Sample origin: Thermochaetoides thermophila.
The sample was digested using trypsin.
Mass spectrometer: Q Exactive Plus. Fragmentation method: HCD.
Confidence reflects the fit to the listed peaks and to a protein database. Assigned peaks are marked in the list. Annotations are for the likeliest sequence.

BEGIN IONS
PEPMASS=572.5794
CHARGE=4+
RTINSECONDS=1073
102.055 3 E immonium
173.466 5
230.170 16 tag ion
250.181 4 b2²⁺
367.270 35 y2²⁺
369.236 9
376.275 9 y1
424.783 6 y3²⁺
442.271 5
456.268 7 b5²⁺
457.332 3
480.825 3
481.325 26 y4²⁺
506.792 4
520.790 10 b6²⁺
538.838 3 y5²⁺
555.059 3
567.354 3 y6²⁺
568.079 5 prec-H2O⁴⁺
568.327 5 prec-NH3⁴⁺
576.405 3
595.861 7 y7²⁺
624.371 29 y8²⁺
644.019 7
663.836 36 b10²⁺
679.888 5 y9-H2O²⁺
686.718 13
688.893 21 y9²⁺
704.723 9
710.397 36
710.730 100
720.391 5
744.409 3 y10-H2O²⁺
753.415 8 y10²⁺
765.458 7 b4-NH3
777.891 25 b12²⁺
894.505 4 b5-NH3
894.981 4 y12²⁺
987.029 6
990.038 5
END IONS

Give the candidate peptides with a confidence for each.
[TMT6plex]-LRPWEEGGGDIDK[TMT6plex]K[TMT6plex] [high]